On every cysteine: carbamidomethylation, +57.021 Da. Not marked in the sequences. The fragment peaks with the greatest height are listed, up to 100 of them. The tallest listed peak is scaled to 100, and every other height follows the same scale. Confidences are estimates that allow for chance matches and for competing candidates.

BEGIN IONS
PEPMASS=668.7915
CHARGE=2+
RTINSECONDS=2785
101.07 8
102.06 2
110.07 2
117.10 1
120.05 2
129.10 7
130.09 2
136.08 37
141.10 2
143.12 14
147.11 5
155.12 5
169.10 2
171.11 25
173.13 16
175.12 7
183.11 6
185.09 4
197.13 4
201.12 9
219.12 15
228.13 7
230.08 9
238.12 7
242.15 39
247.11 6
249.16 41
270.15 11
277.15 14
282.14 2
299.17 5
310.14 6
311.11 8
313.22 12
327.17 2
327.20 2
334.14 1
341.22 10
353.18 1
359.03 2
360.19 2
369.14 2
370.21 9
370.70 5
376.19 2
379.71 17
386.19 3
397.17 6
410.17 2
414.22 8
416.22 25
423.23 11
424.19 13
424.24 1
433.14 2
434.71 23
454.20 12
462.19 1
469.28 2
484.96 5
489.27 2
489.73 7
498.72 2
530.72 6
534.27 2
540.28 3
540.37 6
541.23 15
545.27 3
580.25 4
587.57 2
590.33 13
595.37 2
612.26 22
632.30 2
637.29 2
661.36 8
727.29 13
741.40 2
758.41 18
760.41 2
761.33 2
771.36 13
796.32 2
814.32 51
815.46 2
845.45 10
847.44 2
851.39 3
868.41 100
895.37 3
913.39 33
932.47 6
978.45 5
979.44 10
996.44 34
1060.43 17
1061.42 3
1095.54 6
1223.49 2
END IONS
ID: LYM(ox)VSDASGSM(diox)K
Estimated confidence: high, 90%
Runners-up: none
Calculated monoisotopic mass: 1335.5687 Da | Error: -0.2 ppm | Share of listed intensity explained: 33% | Cleavages seen: 11 of 11 | Protein match: Scinderin (Scin, Q60604)
What each peak is:
| m/z | ion |
|---|---|
| 147.11 | y1 |
| 310.14 | y2 |
| 397.17 | y3 |
| 454.20 | y4 |
| 541.23 | y5 |
| 612.26 | y6 |
| 727.29 | y7 |
| 814.32 | y8 |
| 913.39 | y9 |
| 1060.43 | y10 |
| 530.72 | y10++ |
| 1223.49 | y11 |
| 277.15 | b2 |
| 424.19 | b3 |
| 129.10 | y1-H2O |
| 130.09 | y1-NH3 |
| 796.32 | y8-H2O |
| 895.37 | y9-H2O |
| 498.72 | y10-CH4SO++ |
| 360.19 | b3-CH4SO |
| 249.16 | a2 |
| 334.14 | int(M(ox)VS) |
| 410.17 | int(YM(ox)V) |
| 136.08 | Imm-Y |

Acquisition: In terms of species, the sample is from Mus musculus. The sample: strain: Pkd1 flox/flox; Pax8rtTA; TetOCre; material: primary kidney cell culture; extract: anti-Anks3 immunoprecipitate, 75 kDa gel band. Protease for the digest: trypsin. Data acquired on Q Exactive Plus.